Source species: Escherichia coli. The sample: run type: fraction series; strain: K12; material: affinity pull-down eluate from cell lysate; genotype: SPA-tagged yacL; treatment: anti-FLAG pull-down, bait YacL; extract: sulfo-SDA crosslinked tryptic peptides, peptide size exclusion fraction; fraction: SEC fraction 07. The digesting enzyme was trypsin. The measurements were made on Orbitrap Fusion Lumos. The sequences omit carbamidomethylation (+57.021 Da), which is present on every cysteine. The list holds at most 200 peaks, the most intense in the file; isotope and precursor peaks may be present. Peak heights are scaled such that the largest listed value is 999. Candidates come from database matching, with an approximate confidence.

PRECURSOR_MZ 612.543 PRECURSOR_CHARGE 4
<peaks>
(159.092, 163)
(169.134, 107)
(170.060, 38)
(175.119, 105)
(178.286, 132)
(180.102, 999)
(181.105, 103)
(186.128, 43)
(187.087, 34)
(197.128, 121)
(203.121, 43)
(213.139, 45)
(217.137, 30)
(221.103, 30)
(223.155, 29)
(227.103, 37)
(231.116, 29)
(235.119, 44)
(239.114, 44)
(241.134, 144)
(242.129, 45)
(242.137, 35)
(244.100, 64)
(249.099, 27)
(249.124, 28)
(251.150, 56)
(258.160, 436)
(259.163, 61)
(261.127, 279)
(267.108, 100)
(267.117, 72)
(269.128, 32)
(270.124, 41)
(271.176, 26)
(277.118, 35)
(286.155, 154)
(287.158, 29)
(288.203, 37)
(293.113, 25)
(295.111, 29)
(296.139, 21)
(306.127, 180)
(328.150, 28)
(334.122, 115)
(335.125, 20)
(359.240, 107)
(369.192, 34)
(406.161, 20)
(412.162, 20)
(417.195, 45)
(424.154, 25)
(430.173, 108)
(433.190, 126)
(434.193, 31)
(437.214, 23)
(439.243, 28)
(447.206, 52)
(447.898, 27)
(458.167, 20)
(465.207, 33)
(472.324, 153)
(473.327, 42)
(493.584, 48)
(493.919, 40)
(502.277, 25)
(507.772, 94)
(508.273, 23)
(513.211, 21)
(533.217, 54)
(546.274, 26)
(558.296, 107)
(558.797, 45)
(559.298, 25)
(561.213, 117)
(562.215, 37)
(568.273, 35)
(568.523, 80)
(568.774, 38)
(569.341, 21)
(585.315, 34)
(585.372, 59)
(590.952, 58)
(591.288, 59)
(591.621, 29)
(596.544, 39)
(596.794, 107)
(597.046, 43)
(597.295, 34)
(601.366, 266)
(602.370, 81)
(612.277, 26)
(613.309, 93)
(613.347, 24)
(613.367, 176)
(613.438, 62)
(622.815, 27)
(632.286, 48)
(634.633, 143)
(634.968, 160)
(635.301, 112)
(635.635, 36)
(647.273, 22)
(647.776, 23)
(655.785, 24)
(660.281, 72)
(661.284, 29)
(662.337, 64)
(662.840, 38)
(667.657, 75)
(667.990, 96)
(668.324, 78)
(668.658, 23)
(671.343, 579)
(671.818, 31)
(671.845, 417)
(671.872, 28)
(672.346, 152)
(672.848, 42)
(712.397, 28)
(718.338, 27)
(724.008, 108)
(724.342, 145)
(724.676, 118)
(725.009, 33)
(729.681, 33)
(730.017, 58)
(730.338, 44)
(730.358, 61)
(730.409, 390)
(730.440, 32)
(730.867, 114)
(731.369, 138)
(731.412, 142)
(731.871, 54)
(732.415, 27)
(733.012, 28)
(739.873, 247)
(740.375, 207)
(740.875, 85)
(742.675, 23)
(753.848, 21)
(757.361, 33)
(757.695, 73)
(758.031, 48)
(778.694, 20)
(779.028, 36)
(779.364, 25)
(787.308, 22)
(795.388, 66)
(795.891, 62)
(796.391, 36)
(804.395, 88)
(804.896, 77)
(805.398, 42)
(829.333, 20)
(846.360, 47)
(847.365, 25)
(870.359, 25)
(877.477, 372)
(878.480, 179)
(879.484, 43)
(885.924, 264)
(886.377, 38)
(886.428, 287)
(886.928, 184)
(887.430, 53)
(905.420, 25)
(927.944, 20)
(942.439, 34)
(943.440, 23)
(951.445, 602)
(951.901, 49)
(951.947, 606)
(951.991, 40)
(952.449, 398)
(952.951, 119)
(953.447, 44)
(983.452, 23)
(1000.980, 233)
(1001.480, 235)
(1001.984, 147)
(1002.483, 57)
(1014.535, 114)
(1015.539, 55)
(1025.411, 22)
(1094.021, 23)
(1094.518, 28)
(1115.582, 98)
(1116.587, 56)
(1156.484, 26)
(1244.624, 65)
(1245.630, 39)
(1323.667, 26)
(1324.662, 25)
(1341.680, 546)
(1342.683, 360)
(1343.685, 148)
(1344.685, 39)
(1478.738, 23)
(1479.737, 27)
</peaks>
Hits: {"IM(ox)WVMYEHPETHFEELALR": "near certain"}
Mods: oxidation on M2; Protein: Bifunctional aldehyde-alcohol dehydrogenase AdhE (adhE, P0A9Q8); Protein's organism: Escherichia coli; Neutral mass: 2446.143 Da
Peak labels: 951.947 y15++ M+1; 951.445 y15++; 671.343 y11++; 1341.680 y11+; 258.160 int(WV-CO); 671.845 y11++ M+1; 952.449 y15++ M+2; 730.409 y6+; 877.477 y7+; 1342.683 y11+ M+1; 886.428 y14++ M+1; 261.127 b2+; 601.366 y5+; 885.924 y14++; 739.873 y12++; 1001.480 y16++ M+1; 1000.980 y16++; 740.375 y12++ M+1; 886.928 y14++ M+2; 306.127 int(M(ox)W-CO); 878.480 y7+ M+1; 159.092 immonium W; 634.968 y15+++ M+1; 286.155 int(WV); 472.324 y4+; 672.346 y11++ M+2; 1343.685 y11+ M+2; 1001.984 y16++ M+2; 634.633 y15+++; 731.369 y12-H2O++ M+1; 433.190 int(M(ox)WV); 197.128 b2-CH4SO+; 952.951 y15++ M+3; 561.213 int(MYEH); 334.122 int(M(ox)W); 730.867 y12-H2O++; 1014.535 y8+; 635.301 y15+++ M+2; 430.173 int(YEH); 359.240 y3+; 596.794 precursor-CH4SO++++ M+1; 558.296 y9++; 175.119 y1+; 267.108 int(EH); 1115.582 y9+; 667.990 y16+++ M+1; 507.772 y8++; 804.395 y13++; 740.875 y12++ M+2; 602.370 y5+ M+1; 668.324 y16+++ M+2; 804.896 y13++ M+1; 667.657 y16+++; 267.117 int(MY-CO); 795.388 y13-H2O++; 1244.624 y10+; 662.337 y11-H2O++; 795.891 y13-H2O++ M+1; 259.163 int(WV-CO) M+1; 730.358 y17+++ M+2; 591.288 y14+++ M+1; 730.017 y17+++ M+1; 590.952 y14+++; 1002.483 y16++ M+3; 1116.587 y9+ M+1; 1015.539 y8+ M+1; 731.871 y12-H2O++ M+2; 887.430 y14++ M+3; 447.206 b3+; 493.584 y12+++; 417.195 int(WVM); 558.797 y9++ M+1; 235.119 int(HP); 239.114 int(TH); 203.121 int(VM-CO); 597.046 precursor-CH4SO++++ M+2; 879.484 y7+ M+2; 473.327 y4+ M+1; 805.398 y13++ M+2; 672.848 y11++ M+3; 493.919 y12+++ M+1; 1245.630 y10+ M+1; 596.544 precursor-CH4SO++++; 1344.685 y11+ M+3; 662.840 y11-H2O++ M+1; 288.203 y2+; 562.215 int(MYEH) M+1; 227.103 int(PE); 796.391 y13-H2O++ M+2; 779.028 y18+++ M+1; 635.635 y15+++ M+3; 277.118 int(FE); 597.295 precursor-CH4SO++++ M+3; 942.439 y15-H2O++; 465.207 int(HPET); 729.681 y17+++; 434.193 int(M(ox)WV) M+1; 221.103 int(TH-H2O); 287.158 int(WV) M+1; 295.111 int(MY); 231.116 int(VM); 591.621 y14+++ M+2; 328.150 int(PET); 712.397 y6-H2O+; 249.124 int(FE-CO); 1094.518 y17++ M+1; 439.243 y7++; 622.815 y10++; 249.099 int(EH-H2O); 447.898 y11+++; 1479.737 y12+ M+1; 271.176 y2-NH3+; 612.277 int(PETHF); 1323.667 y11-H2O+; 546.274 b4+; 1324.662 y11-H2O+ M+1; 779.364 y18+++ M+2; 905.420 b7-CH4SO+; 424.154 int(MYE); 559.298 y9++ M+2; 293.113 int(YE); 508.273 y8++ M+1; 1478.738 y12+; 668.658 y16+++ M+3; 1094.021 y17++; 778.694 y18+++; 335.125 int(M(ox)W) M+1; 412.162 int(YEH-H2O); 406.161 int(FEE)